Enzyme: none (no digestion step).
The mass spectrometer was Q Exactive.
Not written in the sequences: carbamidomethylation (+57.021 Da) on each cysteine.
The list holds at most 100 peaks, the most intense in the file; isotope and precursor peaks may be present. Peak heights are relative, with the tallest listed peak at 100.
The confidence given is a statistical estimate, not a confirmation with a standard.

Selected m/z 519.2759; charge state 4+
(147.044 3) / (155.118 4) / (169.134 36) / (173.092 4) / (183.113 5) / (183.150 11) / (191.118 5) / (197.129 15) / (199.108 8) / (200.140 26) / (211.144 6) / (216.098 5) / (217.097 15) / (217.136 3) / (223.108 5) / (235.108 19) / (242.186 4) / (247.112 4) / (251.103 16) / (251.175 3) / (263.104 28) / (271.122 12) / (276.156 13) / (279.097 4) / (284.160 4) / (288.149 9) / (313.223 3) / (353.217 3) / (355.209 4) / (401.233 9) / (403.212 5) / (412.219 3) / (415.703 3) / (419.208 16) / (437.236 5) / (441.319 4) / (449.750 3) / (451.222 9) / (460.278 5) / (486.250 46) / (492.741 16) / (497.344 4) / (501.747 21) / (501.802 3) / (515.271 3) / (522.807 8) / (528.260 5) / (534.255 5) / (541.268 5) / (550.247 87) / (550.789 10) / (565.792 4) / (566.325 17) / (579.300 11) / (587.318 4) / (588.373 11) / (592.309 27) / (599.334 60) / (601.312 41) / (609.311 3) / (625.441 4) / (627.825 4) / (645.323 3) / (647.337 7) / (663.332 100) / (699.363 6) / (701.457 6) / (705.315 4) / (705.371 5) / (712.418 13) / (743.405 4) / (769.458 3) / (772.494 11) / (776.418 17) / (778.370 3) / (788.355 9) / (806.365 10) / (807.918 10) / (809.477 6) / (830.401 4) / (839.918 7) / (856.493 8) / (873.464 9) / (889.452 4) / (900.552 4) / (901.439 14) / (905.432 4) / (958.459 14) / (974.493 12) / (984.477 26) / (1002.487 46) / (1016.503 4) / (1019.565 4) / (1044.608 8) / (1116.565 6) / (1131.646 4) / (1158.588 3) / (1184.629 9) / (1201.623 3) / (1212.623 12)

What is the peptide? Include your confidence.
AKPVSQMRMATPLLMRPM(+15.99), 85%; or AKPVSQMRMATPLLM(+15.99)RPM, 15%
The doubt is over which residue is modified.

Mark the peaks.
663.332 -> y5; 550.247 -> y4; 599.334 -> y5-64; 486.250 -> y4-64; 601.312 -> b11(2+); 263.104 -> y2; 592.309 -> b11-18(2+); 200.140 -> b2; 776.418 -> y6; 419.208 -> y3; 712.418 -> y6-64; 550.789 -> b10(2+); 807.918 -> y14-64(2+); 401.233 -> LMR internal; 873.464 -> y7; 199.108 -> y2-64; 839.918 -> y14(2+); 699.363 -> PVSQMR internal; 183.113 -> b2-17; 437.236 -> y7(2+); 889.452 -> y15(2+); 284.160 -> PVS internal; 355.209 -> y3-64; 515.271 -> b9(2+); 1201.623 -> b11; 449.750 -> b8(2+); 1158.588 -> y10-18; 412.219 -> PVSQ internal

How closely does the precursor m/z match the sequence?
The calculated m/z comes out at 519.2753, for an error of +1.2 ppm.